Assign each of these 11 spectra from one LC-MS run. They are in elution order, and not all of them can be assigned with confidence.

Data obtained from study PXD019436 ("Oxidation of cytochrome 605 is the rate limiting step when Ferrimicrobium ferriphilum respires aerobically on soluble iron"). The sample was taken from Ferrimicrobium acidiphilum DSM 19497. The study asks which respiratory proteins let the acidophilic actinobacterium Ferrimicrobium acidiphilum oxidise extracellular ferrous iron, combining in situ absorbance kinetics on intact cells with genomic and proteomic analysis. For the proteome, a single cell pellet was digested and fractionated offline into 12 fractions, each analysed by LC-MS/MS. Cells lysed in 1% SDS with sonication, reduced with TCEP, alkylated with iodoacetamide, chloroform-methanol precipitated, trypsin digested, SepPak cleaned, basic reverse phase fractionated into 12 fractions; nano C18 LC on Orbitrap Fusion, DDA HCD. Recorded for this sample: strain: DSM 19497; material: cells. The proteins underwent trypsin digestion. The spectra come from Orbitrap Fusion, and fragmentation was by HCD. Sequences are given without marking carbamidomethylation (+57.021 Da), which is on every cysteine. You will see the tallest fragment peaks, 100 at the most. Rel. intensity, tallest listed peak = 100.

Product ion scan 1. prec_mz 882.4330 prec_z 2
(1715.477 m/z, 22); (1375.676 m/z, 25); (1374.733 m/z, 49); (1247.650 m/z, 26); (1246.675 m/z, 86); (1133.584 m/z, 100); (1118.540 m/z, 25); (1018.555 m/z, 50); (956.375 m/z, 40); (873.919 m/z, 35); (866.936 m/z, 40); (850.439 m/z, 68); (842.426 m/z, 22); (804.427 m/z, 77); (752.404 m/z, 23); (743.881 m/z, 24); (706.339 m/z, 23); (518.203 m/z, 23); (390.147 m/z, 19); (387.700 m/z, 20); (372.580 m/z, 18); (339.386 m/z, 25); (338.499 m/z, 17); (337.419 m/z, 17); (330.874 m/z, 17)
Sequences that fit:
1) M(+15.99)NQQLDTLGIEDSKR | good, 90%
Annotated peaks: b3 = 390.147, b4 = 518.203, y7 = 804.427, p-CH4SO²⁺ = 850.439, p-NH3²⁺ = 873.919, y9 = 1018.555, y10 = 1133.584, y11 = 1246.675, y12 = 1374.733

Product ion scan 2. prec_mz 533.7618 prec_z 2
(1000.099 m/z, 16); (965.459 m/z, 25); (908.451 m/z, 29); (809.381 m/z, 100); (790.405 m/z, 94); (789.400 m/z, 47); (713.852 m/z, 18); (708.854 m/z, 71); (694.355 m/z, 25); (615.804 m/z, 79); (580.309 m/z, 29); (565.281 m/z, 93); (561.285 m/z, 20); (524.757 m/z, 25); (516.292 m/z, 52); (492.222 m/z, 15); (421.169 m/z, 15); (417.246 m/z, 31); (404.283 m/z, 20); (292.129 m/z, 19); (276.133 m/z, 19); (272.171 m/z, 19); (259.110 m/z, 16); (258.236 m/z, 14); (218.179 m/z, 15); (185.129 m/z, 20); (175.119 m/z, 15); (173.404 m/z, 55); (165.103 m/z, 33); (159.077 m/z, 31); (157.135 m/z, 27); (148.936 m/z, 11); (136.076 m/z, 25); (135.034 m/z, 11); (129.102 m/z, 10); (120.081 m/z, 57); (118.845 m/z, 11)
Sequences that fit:
1) TGVDNYLER | firm, 99%
Annotated peaks: imm(Y) = 136.076, b2 = 159.077, y1 = 175.119, y3 = 417.246, p-H2O²⁺ = 524.757, y4 = 580.309, y5 = 694.355, y6 = 809.381, y7 = 908.451, y8 = 965.459

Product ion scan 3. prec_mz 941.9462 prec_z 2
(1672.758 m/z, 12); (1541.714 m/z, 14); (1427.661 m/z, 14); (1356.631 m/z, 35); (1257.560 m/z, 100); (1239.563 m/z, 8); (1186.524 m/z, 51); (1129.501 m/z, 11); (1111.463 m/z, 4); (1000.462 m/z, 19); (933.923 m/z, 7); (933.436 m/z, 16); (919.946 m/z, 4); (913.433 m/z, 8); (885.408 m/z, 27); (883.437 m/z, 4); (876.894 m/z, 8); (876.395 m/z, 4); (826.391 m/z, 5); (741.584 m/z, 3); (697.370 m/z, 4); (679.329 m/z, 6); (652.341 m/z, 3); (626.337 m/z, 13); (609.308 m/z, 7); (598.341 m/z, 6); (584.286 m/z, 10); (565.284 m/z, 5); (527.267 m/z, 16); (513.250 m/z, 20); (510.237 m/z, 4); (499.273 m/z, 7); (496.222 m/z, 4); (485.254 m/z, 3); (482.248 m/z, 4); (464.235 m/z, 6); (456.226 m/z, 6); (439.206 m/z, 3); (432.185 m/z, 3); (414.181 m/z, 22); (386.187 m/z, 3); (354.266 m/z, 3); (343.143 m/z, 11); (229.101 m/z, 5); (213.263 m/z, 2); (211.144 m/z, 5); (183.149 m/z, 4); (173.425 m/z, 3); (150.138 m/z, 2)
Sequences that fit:
1) IPMNAVAGESSFNTTTDK | firm, 99%
Annotated peaks: a2 = 183.149, b2 = 211.144, int(PM) = 229.101, int(PMN) = 343.143, int(PMNA) = 414.181, b4-NH3 = 439.206, b4 = 456.226, y4 = 464.235, a5 = 499.273, b5-NH3 = 510.237, int(PMNAV) = 513.250, b5 = 527.267, y5 = 565.284, int(PMNAVA) = 584.286, a6 = 598.341, b6-NH3 = 609.308, b6 = 626.337, y6 = 679.329, b7 = 697.370, y7 = 826.391, y17-H2O²⁺ = 876.395, y17-NH3²⁺ = 876.894, b9 = 883.437, y17²⁺ = 885.408, y8 = 913.433, p-NH3²⁺ = 933.436, y9 = 1000.462, y10 = 1129.501, y11 = 1186.524, y12-H2O = 1239.563, y12 = 1257.560, y13 = 1356.631, y14 = 1427.661, y15 = 1541.714, y16 = 1672.758

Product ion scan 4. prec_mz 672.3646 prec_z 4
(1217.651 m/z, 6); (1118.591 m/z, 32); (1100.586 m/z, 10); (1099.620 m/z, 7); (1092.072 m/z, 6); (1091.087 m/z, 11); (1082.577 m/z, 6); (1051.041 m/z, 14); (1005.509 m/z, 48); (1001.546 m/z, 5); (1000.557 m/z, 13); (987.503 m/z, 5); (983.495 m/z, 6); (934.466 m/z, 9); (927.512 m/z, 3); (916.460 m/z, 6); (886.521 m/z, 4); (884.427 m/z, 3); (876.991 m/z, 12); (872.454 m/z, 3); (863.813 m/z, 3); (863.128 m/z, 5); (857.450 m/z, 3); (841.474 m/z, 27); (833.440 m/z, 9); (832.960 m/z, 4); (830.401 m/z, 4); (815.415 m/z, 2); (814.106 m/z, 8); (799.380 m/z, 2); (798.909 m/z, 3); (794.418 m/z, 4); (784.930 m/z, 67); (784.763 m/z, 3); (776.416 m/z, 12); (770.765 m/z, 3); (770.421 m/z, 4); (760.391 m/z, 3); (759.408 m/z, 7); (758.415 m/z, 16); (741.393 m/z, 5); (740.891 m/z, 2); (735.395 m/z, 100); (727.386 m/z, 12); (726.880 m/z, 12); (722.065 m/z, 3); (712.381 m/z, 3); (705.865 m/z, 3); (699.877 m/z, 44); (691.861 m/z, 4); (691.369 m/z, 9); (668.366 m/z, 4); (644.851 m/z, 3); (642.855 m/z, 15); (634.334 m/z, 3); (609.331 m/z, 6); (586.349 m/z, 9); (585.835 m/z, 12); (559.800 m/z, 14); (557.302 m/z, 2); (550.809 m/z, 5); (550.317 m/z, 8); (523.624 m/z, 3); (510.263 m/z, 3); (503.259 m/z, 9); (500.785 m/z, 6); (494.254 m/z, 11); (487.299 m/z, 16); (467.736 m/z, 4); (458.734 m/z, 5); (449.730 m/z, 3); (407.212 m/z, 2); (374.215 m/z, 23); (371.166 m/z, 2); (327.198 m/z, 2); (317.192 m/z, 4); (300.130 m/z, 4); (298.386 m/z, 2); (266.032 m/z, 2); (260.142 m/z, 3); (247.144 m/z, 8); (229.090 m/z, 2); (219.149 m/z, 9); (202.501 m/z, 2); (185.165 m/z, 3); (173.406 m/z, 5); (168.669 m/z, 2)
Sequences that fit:
1) VFMKPETTALVANNAVNKGDVLGAAR | firm, 99%
Annotated peaks: a2 = 219.149, b2 = 247.144, int(MK) = 260.142, int(ANN) = 300.130, y3 = 317.192, int(ANNA) = 371.166, y4 = 374.215, int(FMK) = 407.212, b8-H2O²⁺ = 458.734, b8²⁺ = 467.736, y5 = 487.299, b9-H2O²⁺ = 494.254, y10²⁺ = 500.785, b9²⁺ = 503.259, y16³⁺ = 523.624, y11²⁺ = 550.317, b10²⁺ = 559.800, y12²⁺ = 585.835, b11²⁺ = 609.331, y13-NH3²⁺ = 634.334, y13²⁺ = 642.855, b12²⁺ = 644.851, y14-NH3²⁺ = 691.369, y14²⁺ = 699.877, y15-NH3²⁺ = 726.880, y15-NH3²⁺ M+1 = 727.386, y15²⁺ = 735.395, y8-NH3 = 741.393, y8 = 758.415, y23³⁺ = 770.421, y16-NH3²⁺ = 776.416, y16²⁺ = 784.930, b15²⁺ = 794.418, y24³⁺ = 814.106, b7-H2O = 815.415, y17-NH3²⁺ = 832.960, y17²⁺ = 841.474, y25³⁺ = 863.128, y18²⁺ = 876.991, y9 = 886.521, b8-H2O = 916.460, y19²⁺ = 927.512, b8 = 934.466, b9-H2O = 987.503, y10 = 1000.557, b9 = 1005.509, b20²⁺ = 1051.041, y22²⁺ = 1091.087, b21-NH3²⁺ = 1092.072, y11 = 1099.620, b21²⁺ = 1100.586, b10 = 1118.591, b11 = 1217.651

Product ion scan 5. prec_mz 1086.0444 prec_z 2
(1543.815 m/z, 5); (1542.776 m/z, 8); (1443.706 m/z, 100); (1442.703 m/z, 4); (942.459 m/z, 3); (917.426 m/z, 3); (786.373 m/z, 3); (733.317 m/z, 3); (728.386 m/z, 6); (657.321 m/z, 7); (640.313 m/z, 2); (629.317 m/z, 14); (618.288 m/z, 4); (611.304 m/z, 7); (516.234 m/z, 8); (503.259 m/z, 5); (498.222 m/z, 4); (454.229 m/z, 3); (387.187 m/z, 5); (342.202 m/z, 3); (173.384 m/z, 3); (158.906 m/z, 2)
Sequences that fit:
1) SAEVELVPQSTLAIDDAGEAR | good, 90%
Annotated peaks: int(VEL) = 342.202, b4 = 387.187, b5-H2O = 498.222, y5 = 503.259, b5 = 516.234, b6-H2O = 611.304, y6 = 618.288, b6 = 629.317, b7 = 728.386, y7 = 733.317, y9 = 917.426, y14 = 1443.706, y15 = 1542.776

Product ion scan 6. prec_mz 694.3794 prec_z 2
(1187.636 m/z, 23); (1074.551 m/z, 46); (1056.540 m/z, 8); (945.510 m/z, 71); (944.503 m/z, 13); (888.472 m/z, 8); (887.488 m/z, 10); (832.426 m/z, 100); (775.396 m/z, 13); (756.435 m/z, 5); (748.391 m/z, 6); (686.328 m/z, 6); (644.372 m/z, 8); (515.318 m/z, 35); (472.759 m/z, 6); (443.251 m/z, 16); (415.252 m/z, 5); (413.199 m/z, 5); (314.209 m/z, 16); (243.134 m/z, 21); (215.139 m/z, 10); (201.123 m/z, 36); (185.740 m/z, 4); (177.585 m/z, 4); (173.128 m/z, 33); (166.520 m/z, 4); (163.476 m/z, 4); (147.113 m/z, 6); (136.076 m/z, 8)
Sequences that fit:
1) SLLELGMEPTGIK | firm, 99%
Annotated peaks: y1 = 147.113, a2 = 173.128, b2 = 201.123, int(LE-CO) = 215.139, int(LE) = 243.134, b3 = 314.209, b4 = 443.251, y5 = 515.318, y7 = 775.396, y8 = 832.426, y9 = 945.510, y10-H2O = 1056.540, y10 = 1074.551, y11 = 1187.636

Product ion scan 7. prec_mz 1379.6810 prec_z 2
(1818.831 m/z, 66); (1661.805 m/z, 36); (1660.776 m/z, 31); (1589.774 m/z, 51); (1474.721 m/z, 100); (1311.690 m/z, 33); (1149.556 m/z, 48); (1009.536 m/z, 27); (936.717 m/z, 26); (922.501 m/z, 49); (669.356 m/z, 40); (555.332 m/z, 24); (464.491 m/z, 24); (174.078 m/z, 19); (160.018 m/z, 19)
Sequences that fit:
1) EQIAQVASISAADPEVGQM(+15.99)ISEAIER | tentative, 60%
Annotated peaks: b6 = 669.356, b9-H2O = 922.501, b10-H2O = 1009.536, y10 = 1149.556, y13 = 1474.721, y14 = 1589.774, y15 = 1660.776, y17 = 1818.831

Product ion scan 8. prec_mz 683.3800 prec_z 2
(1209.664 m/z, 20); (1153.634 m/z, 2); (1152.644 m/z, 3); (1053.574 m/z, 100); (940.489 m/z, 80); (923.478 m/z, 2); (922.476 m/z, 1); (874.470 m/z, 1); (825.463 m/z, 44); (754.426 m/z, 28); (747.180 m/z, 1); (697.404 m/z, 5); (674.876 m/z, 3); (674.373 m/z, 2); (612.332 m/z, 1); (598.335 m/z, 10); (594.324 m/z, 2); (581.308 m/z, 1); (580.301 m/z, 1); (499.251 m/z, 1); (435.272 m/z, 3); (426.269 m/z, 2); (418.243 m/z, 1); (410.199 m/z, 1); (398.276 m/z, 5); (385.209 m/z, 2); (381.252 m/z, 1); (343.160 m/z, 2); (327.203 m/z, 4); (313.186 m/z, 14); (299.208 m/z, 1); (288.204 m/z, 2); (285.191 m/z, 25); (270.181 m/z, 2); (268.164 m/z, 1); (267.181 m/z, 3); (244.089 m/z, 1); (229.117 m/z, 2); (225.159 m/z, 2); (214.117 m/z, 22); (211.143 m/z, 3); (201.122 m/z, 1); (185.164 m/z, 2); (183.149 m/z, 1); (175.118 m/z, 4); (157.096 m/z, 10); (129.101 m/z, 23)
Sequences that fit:
1) GVGVIDAGVYFLR | firm, 99%
Annotated peaks: a2 = 129.101, b2 = 157.096, y1 = 175.118, int(ID-CO) = 201.122, b3 = 214.117, int(ID) = 229.117, int(GVI) = 270.181, a4 = 285.191, y2 = 288.204, b4 = 313.186, int(DAGV) = 343.160, int(GVID) = 385.209, a5 = 398.276, y3-NH3 = 418.243, b5 = 426.269, y3 = 435.272, y4-NH3 = 581.308, b7-H2O = 594.324, y4 = 598.335, b7 = 612.332, p-H2O²⁺ = 674.373, p-H2O²⁺ M+1 = 674.876, y5 = 697.404, y6 = 754.426, y7 = 825.463, y8-H2O = 922.476, y8 = 940.489, y9 = 1053.574, y10 = 1152.644, y11 = 1209.664

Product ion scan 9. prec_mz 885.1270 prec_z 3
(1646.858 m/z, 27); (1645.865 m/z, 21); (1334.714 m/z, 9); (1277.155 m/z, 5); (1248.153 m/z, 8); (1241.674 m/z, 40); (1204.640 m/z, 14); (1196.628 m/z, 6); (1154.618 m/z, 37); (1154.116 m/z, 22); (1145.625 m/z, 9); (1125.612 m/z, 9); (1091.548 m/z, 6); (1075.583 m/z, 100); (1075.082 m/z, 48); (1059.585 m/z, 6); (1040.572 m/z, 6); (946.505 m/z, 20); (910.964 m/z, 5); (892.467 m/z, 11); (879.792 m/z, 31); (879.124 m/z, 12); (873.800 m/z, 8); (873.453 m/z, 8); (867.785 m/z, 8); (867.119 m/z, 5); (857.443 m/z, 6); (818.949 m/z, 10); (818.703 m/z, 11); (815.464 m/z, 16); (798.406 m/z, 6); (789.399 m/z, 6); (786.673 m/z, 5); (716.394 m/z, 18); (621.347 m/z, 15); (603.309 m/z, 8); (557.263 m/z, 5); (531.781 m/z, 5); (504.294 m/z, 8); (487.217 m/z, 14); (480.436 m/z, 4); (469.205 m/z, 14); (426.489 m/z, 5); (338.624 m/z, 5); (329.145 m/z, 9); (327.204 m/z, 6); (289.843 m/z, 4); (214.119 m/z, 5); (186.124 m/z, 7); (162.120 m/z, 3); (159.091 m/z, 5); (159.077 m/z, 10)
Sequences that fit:
1) TGSTGTPAVVHPVDAGFLMVLDEALR | good, 90%
Annotated peaks: b2 = 159.077, b4-H2O = 329.145, b6-H2O = 487.217, int(PAVVH) = 504.294, y5 = 603.309, y6 = 716.394, y7 = 815.464, p-H2O³⁺ = 879.124, y8 = 946.505, y9 = 1059.585, y20²⁺ = 1075.082, y20²⁺ M+1 = 1075.583, y21²⁺ = 1125.612, y22²⁺ = 1154.116, y22²⁺ M+1 = 1154.618, b13 = 1204.640, y24²⁺ = 1248.153, y12 = 1334.714, y15 = 1645.865, y15 M+1 = 1646.858

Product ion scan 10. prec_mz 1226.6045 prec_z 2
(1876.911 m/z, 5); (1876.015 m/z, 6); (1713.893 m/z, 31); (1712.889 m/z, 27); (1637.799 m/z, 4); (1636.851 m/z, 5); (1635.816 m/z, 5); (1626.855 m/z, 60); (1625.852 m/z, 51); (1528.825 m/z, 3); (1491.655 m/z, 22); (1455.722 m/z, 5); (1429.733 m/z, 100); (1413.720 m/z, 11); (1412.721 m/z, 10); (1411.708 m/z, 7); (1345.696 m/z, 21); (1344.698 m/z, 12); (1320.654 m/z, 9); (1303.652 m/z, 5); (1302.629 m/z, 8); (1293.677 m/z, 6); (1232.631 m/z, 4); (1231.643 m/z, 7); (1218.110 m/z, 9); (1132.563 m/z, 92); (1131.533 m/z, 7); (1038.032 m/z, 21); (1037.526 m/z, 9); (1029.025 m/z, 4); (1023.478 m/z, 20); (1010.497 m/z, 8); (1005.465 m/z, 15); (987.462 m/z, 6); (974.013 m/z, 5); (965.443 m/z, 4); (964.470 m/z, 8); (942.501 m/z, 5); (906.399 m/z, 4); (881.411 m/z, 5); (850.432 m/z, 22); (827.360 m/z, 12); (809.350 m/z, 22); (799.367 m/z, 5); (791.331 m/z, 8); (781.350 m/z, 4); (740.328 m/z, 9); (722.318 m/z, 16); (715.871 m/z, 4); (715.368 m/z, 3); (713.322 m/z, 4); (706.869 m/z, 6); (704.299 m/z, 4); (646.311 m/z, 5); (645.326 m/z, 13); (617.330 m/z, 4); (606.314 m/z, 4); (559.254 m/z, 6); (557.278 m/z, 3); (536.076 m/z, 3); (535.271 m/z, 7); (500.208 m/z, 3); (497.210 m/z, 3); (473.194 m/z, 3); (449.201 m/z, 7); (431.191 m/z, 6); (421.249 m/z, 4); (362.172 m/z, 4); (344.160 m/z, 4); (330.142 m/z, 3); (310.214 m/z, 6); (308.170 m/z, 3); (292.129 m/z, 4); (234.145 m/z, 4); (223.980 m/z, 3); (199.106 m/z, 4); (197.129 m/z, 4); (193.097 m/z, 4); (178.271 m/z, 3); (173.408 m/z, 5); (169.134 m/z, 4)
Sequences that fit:
1) GYGTPTYSPVPTVPANPFADSVSK | firm, 99%
Annotated peaks: int(PV-CO) = 169.134, a2 = 193.097, int(PV) = 197.129, y2 = 234.145, int(PTY-H2O) = 344.160, int(PTY) = 362.172, int(PFAD) = 431.191, int(PTYS) = 449.201, y5 = 535.271, b6-H2O = 559.254, y6 = 606.314, int(PTYSPV) = 645.326, y14-NH3²⁺ = 706.869, y14²⁺ = 715.368, y14²⁺ M+1 = 715.871, b7-H2O = 722.318, b7 = 740.328, a8 = 799.367, b8-H2O = 809.350, b8 = 827.360, y8 = 850.432, b9-H2O = 906.399, y9 = 964.470, b10-H2O = 1005.465, b10 = 1023.478, y20-NH3²⁺ = 1029.025, y20²⁺ = 1037.526, y20²⁺ M+1 = 1038.032, y11 = 1132.563, p-NH3²⁺ = 1218.110, y12 = 1231.643, b13-H2O = 1302.629, b13 = 1320.654, y14-H2O = 1411.708, y14-NH3 = 1412.721, y14-NH3 M+1 = 1413.720, y14 = 1429.733, y15 = 1528.825, y16 = 1625.852, y16 M+1 = 1626.855, y17 = 1712.889, y17 M+1 = 1713.893

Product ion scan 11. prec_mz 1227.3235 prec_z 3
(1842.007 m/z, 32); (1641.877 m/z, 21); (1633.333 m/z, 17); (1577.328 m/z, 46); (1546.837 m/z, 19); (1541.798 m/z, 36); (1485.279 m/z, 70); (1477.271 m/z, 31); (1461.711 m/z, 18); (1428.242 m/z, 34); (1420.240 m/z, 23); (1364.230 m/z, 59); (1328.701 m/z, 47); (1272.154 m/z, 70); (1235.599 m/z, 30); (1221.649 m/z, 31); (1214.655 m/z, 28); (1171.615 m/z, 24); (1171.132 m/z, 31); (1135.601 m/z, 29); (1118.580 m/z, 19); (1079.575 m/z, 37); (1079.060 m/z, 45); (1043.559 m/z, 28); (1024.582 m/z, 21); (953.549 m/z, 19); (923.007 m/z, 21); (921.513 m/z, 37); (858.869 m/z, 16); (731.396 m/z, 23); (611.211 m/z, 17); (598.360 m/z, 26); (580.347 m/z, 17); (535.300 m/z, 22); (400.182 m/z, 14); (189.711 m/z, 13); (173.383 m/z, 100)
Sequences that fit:
1) LTIAQALNQALDSALAEDPAVIILGEDVGKDGGVFR | good, 90%
Annotated peaks: y5 = 535.300, b6-H2O = 580.347, b6 = 598.360, y14²⁺ = 731.396, y18²⁺ = 921.513, b9 = 953.549, b10 = 1024.582, y20²⁺ = 1043.559, y21²⁺ = 1079.060, y22²⁺ = 1135.601, y23²⁺ = 1171.132, y24²⁺ = 1214.655, p-NH3³⁺ = 1221.649, y12 = 1235.599, y25²⁺ = 1272.154, y26²⁺ = 1328.701, y27²⁺ = 1364.230, y28²⁺ = 1428.242, y29²⁺ = 1485.279, y30²⁺ = 1541.798, y31²⁺ = 1577.328, y18 = 1842.007